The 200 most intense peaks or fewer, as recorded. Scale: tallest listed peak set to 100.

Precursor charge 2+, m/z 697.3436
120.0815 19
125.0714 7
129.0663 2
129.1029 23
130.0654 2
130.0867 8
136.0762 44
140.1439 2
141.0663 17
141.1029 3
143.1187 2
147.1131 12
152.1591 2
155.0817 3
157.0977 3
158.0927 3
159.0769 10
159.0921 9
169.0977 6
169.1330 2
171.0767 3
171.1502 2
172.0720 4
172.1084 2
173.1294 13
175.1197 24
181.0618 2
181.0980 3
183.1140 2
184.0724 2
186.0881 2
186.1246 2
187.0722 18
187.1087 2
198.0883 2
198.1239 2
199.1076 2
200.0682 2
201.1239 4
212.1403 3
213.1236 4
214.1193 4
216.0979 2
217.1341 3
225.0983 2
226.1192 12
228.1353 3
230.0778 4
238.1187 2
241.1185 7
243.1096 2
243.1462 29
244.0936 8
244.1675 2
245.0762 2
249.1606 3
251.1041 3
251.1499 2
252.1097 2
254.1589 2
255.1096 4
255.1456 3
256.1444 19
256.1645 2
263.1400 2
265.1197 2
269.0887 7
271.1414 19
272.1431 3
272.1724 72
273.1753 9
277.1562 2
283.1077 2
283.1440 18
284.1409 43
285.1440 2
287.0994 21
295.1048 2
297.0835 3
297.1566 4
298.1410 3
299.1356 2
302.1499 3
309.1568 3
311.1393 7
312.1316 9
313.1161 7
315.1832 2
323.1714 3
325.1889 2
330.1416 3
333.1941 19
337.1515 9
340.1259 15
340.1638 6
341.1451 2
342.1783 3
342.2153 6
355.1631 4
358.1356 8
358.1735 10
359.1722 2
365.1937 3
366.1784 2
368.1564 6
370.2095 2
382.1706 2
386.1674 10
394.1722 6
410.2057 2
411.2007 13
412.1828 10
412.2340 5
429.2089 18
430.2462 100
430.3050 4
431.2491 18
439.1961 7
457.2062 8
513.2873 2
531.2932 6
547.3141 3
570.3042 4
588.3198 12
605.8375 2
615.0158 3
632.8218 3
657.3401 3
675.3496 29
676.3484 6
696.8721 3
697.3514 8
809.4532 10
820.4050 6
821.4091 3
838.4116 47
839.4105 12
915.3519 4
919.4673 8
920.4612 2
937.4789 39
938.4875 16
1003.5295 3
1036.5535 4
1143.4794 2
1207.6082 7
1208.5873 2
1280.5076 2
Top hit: ADGGGVVYSGTPWK 0.99
Modifications: none
Error: +3.8 ppm
Intensity explained: 57%
Backbone bonds with an ion: 11 of 13
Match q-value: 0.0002
Identified fragments:
- 129.1029: y1-H2O
- 130.0867: y1-NH3
- 136.0762: Y immonium
- 147.1131: y1
- 157.0977: internal-GV
- 159.0769: a2
- 159.0921: W immonium
- 172.0720: internal-GGG
- 181.0980: internal-TP-H2O
- 187.0722: b2
- 199.1076: internal-TP
- 214.1193: internal-GGV
- 216.0979: a3
- 230.0778: internal-DGG
- 244.0936: b3
- 251.1041: internal-YS
- 256.1444: internal-PW-CO
- 256.1645: internal-GVV
- 263.1400: internal-VY
- 271.1414: internal-GGGV
- 272.1431: internal-GGGV M+1
- 283.1077: b4-H2O
- 284.1409: internal-PW
- 285.1440: internal-PW M+1
- 287.0994: internal-DGGG
- 315.1832: y2-H2O
- 330.1416: a5
- 333.1941: y2
- 340.1259: b5-H2O
- 358.1356: b5
- 411.2007: y7-NH3²⁺
- 412.2340: y3-H2O
- 429.2089: a6
- 430.2462: y3
- 431.2491: y3 M+1
- 439.1961: b6-H2O
- 457.2062: b6
- 513.2873: y4-H2O
- 531.2932: y4
- 570.3042: y5-H2O
- 588.3198: y5
- 657.3401: y6-H2O
- 675.3496: y6
- 676.3484: y6 M+1
- 820.4050: y7-H2O
- 821.4091: y7-H2O M+1
- 838.4116: y7
- 839.4105: y7 M+1
- 919.4673: y8-H2O
- 937.4789: y8
- 938.4875: y8 M+1
- 1036.5535: y9
- 1207.6082: y12

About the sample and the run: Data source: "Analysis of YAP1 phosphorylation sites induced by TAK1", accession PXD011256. This one is from Homo sapiens. Recorded for this sample: strain: HEK293T; material: cells; genotype: Flag-YAP with HA-TAK1 overexpression; extract: anti-Flag immunoprecipitate (YAP). Proteolytic enzyme: trypsin. The mass spectrometer used was LTQ Orbitrap Elite, with HCD as the fragmentation method.